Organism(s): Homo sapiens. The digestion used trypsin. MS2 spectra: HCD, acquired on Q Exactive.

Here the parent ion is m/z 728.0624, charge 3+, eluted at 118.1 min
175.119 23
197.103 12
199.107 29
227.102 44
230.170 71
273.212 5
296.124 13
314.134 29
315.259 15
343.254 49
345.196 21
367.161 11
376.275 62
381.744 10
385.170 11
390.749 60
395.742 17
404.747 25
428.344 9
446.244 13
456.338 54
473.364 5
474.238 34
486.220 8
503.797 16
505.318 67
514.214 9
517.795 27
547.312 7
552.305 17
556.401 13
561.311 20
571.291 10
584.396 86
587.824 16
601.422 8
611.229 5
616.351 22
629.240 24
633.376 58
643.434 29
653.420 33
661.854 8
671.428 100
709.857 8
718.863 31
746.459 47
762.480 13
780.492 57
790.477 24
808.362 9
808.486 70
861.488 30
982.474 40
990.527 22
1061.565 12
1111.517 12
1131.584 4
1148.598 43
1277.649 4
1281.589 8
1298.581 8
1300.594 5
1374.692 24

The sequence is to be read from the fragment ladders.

Precursor m/z 728.0624, charge 3+, neutral mass 2181.165 Da.

The y ladder begins at 19.018 (water plus a proton) and is read from the C-terminus:
y1 376.275: +357.257 = K(+229.16)
y2 505.318: +129.043 = E
y3 633.376: +128.058 = Q
y4 746.459: +113.083 = L/I
y5 861.488: +115.029 = D
y6 990.527: +129.039 = E
y7 1061.565: +71.038 = A
y8 1148.598: +87.033 = S
y9 1277.649: +129.051 = E
y10 1374.692: +97.043 = P
Going from the last y ion to the whole peptide (MH+): 807.48 = a gap (residues unknown)

The b-ion series, read from the N-terminus, with a start of 1.007 (one proton):
b1 343.254: +342.247 = L/I with the terminal +229.16
b2 456.338: +113.084 = L/I
b3 584.396: +128.058 = Q
b4 671.428: +87.032 = S
b5 808.486: +137.058 = H

The spectrum is assigned to [TMT6plex]-LIQSHPESAEDLQEK[TMT6plex], calculated mass 2181.168 Da. Caveat: nothing in these steps tells L from I.

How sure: near certain, 99%
Ion assignments:
  376.275 y1 +K[TMT6plex]
  505.318 y2 +E
  633.376 y3 +Q
  746.459 y4 +L
  861.488 y5 +D
  990.527 y6 +E
  1061.565 y7 +A
  1148.598 y8 +S
  1277.649 y9 +E
  1374.692 y10 +P
  343.254 b1 +[TMT6plex]-L
  456.338 b2 +I
  584.396 b3 +Q
  671.428 b4 +S
  808.486 b5 +H
  404.747 b5++
  517.795 b7++ +PE
  561.311 b8++ +S
  718.863 b11++ +AED
  616.351 y3-NH3
  653.420 b4-H2O
  790.477 b5-H2O
  395.742 b5-H2O++
  552.305 b8-H2O++
  587.824 b9-H2O++
  709.857 b11-H2O++
  315.259 a1
  428.344 a2
  556.401 a3
  643.434 a4
  780.492 a5
  199.107 int(PE-CO)
  227.102 int(PE)
  296.124 int(PES-H2O)
  314.134 int(PES)
  385.170 int(PESA)
  486.220 int(EDLQ)
  514.214 int(PESAE)
  629.240 int(PESAED)
  230.170 whole tag